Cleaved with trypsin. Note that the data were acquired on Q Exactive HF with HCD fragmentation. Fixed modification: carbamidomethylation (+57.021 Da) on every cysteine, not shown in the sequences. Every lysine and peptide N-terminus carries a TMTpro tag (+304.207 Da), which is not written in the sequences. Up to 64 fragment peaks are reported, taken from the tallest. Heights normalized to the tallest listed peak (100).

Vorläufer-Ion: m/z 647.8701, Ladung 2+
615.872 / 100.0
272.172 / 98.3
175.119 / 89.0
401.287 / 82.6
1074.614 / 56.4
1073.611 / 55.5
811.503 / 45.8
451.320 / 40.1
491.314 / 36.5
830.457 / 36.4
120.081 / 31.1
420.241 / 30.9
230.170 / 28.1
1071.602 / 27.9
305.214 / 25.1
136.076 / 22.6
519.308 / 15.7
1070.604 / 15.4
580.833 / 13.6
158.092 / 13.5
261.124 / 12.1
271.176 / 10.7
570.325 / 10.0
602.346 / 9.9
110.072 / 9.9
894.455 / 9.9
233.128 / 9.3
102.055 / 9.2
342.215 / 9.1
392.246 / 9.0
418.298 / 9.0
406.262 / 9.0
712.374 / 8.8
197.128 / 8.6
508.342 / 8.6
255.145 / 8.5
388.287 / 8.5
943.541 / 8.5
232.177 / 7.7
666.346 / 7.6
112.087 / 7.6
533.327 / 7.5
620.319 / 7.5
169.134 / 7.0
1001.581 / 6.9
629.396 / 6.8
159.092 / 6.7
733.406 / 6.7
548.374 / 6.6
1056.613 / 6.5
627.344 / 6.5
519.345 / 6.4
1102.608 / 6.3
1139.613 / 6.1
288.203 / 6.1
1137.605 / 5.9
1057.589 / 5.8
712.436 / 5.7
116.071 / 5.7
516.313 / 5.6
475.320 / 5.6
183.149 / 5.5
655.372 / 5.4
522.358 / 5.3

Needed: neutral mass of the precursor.
The expression (m/z − 1.00728) × 2 evaluates to 1293.726 Da.

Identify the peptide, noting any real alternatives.
1. DVM(ox)LDLLR: 99%

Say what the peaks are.
615.872 -> precursor-64^2 | 175.119 -> y1 | 401.287 -> y3 | 811.503 -> y7-64 | 491.314 -> a2 | 830.457 -> b5-64 | 420.241 -> b1 | 305.214 -> intact tag | 519.308 -> b2 | 158.092 -> y1-17 | 271.176 -> y2-17 | 602.346 -> b3-64 | 894.455 -> b5 | 392.246 -> a1 | 943.541 -> b6-64 | 666.346 -> b3 | 112.087 -> immonium R-17 | 629.396 -> y5 | 1102.608 -> b7-18 | 288.203 -> y2 | 712.436 -> y6-64 | 516.313 -> y4

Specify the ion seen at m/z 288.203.
m/z 288.203, ion y2, the last 2 residues (LR), charge 1+.

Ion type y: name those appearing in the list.
y1, y2, y3, y4 and y5.

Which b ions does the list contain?
b1, b2, b3 and b5.